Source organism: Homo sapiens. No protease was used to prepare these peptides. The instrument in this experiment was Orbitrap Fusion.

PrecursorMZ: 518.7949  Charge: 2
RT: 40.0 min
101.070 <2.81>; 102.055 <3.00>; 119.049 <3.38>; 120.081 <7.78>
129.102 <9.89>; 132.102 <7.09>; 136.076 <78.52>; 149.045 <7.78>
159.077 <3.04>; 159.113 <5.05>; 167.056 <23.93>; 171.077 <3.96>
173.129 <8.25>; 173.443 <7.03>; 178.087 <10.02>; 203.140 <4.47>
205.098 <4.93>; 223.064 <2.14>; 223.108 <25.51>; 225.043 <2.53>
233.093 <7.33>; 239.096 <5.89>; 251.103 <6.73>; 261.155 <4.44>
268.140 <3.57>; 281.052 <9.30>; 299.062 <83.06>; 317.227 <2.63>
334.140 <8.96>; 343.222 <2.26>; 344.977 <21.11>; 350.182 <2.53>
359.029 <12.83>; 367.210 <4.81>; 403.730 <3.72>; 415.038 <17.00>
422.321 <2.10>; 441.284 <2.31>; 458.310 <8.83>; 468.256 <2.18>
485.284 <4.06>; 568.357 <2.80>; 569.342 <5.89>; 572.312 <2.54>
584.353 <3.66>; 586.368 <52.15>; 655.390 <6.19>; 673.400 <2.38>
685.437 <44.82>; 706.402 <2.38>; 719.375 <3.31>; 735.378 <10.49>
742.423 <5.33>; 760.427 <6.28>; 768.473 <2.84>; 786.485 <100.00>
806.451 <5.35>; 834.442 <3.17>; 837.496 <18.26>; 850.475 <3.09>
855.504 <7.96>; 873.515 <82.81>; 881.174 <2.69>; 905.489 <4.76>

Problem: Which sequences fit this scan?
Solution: YSTVQRVAL (confidence 0.99)

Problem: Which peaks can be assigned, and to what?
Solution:
- y_1, 132.102
- y_2, 203.140
- y_4, 458.310
- y_5, 586.368
- y_6, 685.437
- y_6^2, 343.222
- y_7, 786.485
- y_8, 873.515
- b_2, 251.103
- b_6, 735.378
- b_7, 834.442
- b_8, 905.489
- y_4-NH3, 441.284
- y_5-NH3, 569.342
- y_7-H2O, 768.473
- y_8-H2O, 855.504
- b_2-H2O, 233.093
- b_3-H2O, 334.140
- a_2, 223.108
- a_7, 806.451
- TVQR internal, 485.284
- Q immonium, 101.070
- Y immonium, 136.076

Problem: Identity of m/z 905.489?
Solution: At m/z 905.489: b_8, corresponding to the first 8 residues (YSTVQRVA), charge 1+.

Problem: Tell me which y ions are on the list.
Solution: y1, y2, y4, y5, y6, y7 and y8.

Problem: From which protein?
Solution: Protein RIC-3 (RIC3, Q7Z5B4), residues 3 to 11.